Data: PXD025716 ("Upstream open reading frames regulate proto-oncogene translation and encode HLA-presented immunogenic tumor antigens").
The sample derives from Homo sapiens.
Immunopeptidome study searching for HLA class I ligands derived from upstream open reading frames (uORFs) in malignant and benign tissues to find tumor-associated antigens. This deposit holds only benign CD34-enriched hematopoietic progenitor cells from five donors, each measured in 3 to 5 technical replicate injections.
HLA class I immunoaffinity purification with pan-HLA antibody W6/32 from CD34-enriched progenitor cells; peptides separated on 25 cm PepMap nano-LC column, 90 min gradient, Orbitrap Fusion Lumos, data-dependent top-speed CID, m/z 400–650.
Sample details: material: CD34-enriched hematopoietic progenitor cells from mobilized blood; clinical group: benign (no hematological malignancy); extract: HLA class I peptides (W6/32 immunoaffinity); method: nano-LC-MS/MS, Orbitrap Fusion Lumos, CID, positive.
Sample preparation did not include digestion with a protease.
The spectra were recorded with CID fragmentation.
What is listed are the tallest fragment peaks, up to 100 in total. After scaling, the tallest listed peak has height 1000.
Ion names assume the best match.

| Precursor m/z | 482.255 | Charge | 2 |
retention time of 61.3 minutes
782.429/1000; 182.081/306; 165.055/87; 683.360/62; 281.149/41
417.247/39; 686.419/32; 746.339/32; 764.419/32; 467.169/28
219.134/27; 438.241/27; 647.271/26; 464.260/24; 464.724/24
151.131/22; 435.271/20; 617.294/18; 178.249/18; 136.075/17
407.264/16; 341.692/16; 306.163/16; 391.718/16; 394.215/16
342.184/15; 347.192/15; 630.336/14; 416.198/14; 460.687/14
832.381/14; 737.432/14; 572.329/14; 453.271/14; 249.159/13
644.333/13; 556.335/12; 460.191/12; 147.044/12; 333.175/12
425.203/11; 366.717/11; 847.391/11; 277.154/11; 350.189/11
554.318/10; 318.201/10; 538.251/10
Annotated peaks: y_1 = 182.081 | y_2 = 281.149 | b_4 = 453.271 | b_5 = 554.318 | b_6 = 683.360 | b_7 = 782.429 | b_7-H2O = 764.419 | immonium Y = 136.075
Assignment: LPLETEVY
Confidence: 55%
Runners-up: FRLHEVY (45%)
Observed mass: 962.495 Da